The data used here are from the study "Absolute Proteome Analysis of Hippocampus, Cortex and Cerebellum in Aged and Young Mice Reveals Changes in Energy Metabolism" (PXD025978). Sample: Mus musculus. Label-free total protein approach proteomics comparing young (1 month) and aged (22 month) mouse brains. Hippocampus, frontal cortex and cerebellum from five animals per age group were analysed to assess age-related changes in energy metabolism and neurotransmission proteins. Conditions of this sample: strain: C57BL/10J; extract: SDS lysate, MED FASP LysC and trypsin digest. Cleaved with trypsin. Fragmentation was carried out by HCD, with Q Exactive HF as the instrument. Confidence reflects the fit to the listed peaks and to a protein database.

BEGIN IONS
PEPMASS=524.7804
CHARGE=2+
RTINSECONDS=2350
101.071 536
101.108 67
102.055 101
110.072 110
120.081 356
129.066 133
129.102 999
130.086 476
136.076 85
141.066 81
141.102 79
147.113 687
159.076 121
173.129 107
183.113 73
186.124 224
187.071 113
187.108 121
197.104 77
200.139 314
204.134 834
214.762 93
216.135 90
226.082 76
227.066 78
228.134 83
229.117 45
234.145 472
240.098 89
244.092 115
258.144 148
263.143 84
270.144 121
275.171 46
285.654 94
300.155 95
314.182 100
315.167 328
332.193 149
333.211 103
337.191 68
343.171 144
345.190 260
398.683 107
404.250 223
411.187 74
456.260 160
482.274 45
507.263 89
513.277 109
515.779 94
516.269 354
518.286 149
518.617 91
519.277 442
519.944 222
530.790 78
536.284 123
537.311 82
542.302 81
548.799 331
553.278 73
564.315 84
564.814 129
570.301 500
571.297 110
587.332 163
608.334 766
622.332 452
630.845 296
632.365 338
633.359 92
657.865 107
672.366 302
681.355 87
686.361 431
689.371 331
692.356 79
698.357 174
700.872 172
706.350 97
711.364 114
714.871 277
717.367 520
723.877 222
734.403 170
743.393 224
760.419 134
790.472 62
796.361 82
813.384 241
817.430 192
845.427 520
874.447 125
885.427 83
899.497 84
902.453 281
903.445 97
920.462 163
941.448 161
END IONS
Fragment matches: y1 +K (147.113), y2 +G (204.134), y3 +Q (332.193), y5 +GF (536.284), b5 (513.277), b6 +G (570.301), b6++ (285.654), b7 +F (717.367), b8 +Q (845.427), b9 +G (902.453), y1-H2O (129.102), y1-NH3 (130.086), y2-H2O (186.124), y2-NH3 (187.108), y3-H2O (314.182), y3-NH3 (315.167), b6-NH3 (553.278), b9-NH3 (885.427), a6 (542.302), a7 (689.371), a8 (817.430), p-H2O++ (515.779), p-NH3++ (516.269), int(ELG) (300.155), int(GRE) (343.171), int(GREL) (456.260), Q immonium (101.071), K immonium (101.108), E immonium (102.055), F immonium (120.081)
Peptide matches:
1. GGRELGFQGK - 99%
Error: +0.1 ppm | Taxon: Mus musculus | Peptide ends: one end was not made by the enzyme | Order taken from the database: G1-L5